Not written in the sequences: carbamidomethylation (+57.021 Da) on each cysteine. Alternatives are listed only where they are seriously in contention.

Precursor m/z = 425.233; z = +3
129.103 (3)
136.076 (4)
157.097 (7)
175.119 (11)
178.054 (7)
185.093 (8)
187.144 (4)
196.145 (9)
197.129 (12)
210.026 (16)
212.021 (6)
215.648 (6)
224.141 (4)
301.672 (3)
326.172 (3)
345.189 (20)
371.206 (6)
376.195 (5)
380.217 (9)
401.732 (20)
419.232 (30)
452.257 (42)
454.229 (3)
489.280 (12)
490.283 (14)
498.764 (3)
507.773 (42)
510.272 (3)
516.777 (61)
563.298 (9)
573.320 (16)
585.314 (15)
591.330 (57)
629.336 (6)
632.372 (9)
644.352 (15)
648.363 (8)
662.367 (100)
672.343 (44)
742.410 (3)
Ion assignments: y1+ +R (175.12) | y3++ +RV (215.65) | y5++ +GD (301.67) | y6++ +S (345.19) | y7++ +L (401.73) | y8++ +T (452.26) | y9++ +E (516.78) | y10++ +L (573.32) | y6-NH3+ (672.34) | y9-H2O++ (507.77) | b2-H2O+ (224.14) | b4-H2O+ (454.23) | precursor-H2O+++ (419.23) | int DRV (371.21)
Candidate sequences: {"QLETLSGDRVR": "near certain, 99%"}
Formula: C52H92N18O19
Calculated monoisotopic mass: 1272.6786 Da
Matched intensity: 47%
Backbone bonds with an ion: 8 of 10
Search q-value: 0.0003
Measured neutral mass: 1272.677 Da
Order not shown by the fragments: G7-D8, R9-V10

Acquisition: The sample analysed here came from Chlamydomonas reinhardtii. Protease used: trypsin. Mass spectrometer: Q Exactive HF.